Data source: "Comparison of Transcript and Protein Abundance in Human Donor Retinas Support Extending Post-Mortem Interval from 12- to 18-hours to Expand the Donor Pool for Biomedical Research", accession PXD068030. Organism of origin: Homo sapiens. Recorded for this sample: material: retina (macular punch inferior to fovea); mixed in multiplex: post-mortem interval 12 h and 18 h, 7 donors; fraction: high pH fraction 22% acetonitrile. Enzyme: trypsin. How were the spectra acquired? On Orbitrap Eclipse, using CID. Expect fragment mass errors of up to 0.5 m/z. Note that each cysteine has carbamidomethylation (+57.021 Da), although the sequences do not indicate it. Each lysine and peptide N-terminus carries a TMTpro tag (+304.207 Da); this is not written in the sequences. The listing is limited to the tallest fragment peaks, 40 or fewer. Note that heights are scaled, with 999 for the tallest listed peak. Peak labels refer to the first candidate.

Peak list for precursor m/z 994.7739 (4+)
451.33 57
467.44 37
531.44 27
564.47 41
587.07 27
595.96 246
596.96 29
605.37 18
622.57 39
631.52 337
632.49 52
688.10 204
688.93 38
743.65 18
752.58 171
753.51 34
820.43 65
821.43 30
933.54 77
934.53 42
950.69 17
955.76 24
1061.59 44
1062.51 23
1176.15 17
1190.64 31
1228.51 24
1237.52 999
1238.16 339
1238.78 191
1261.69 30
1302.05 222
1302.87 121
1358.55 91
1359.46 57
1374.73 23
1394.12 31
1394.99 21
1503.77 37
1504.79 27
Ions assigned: {"451.33": "y1 +K", "564.47": "y2 +L", "1237.52": "y19 2+", "1302.05": "y20 2+ +E", "1358.55": "y21 2+ +L", "605.37": "b3 +DQG", "820.43": "b5 +SQ", "933.54": "b6 +L", "1061.59": "b7 +Q", "1190.64": "b8 +E", "595.96": "b8 2+", "1261.69": "b9 +A", "631.52": "b9 2+", "1374.73": "b10 +L", "688.10": "b10 2+", "1503.77": "b11 +E", "752.58": "b11 2+", "821.43": "b5 isotope", "1062.51": "b7 isotope", "1504.79": "b11 isotope"}
Rank 1: DQGSQLQEALEPDPLLTALESQDCVEQLLK
Confidence in the match: 0.90
Modifications: only the fixed ones
Bond coverage: 10 of 29
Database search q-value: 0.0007
Protein match: Serine/threonine-protein phosphatase 6 regulatory subunit 2 (PPP6R2, O75170)
Residues: 224-253